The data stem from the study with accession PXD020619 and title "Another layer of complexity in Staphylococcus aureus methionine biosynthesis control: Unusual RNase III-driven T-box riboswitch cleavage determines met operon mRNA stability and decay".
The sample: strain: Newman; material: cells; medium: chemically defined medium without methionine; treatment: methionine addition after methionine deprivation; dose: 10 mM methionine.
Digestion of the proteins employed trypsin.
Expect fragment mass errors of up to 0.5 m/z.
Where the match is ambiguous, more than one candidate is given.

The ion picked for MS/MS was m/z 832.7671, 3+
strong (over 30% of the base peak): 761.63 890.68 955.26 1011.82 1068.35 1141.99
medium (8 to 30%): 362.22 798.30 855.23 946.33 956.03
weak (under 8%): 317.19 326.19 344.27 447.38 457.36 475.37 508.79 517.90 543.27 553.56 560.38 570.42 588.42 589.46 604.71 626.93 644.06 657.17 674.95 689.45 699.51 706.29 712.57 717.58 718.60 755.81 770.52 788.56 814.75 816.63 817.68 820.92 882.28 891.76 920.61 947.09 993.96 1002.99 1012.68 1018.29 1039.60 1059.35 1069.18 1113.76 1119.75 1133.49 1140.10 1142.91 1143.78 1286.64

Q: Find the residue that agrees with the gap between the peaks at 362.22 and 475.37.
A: The peaks are 113.15 apart, matching leucine or isoleucine (L/I) with residue mass 113.08.

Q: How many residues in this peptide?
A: 22 residues.

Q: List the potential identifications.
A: TLFLLEANNLDFASTKEELEAK - 0.99

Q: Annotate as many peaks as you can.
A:
ion	m/z
y18++	1011.82
y17++	955.26
y16++	890.68
y20++	1141.99
y19++	1068.35
y20+++	761.63
y15++	855.23
y14++	798.30
b3	362.22
b6	717.58
b4-H2O	457.36
b5	588.42
b7	788.56
b6-H2O	699.51
y19+++	712.57
b4	475.37
b7-H2O	770.52

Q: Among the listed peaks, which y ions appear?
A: y14, y15, y16, y17, y18, y19 and y20.

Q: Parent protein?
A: Uncharacterized protein (NWMN_0115, A0A0H3K6D1), residues 2 to 23.

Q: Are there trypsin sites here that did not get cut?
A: The sequence shows 1: after K16.